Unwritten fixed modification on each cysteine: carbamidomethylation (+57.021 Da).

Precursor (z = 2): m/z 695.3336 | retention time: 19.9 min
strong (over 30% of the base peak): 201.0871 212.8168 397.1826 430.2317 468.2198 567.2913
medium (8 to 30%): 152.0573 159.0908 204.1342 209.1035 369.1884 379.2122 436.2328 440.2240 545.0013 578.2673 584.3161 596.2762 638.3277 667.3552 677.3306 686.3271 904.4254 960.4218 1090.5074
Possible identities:
1. EAVWHEHAPEGK, 0.99
PTMs: none
Molecular formula: C62H88N18O19
Monoisotopic mass: 1388.6473 Da
Intensity explained: 49%
Protein match: nitrate reductase (quinone) (narG, Q577B4)
Measured neutral mass: 1388.653 Da
Marked peaks: 159.0908 is Imm-W, 201.0871 is b2+, 204.1342 is y2+, 209.1035 is internal HA, 430.2317 is y4+, 468.2198 is b4-H2O+, 638.3277 is y6+, 686.3271 is prec-H2O++, 904.4254 is y8+, 960.4218 is b8+, 1090.5074 is y9+

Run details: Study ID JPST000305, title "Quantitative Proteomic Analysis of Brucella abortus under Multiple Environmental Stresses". The biological material was derived from Brucella abortus. Sample details: strain: 104-M; material: cells. Digested with trypsin. The instrument was Q Exactive.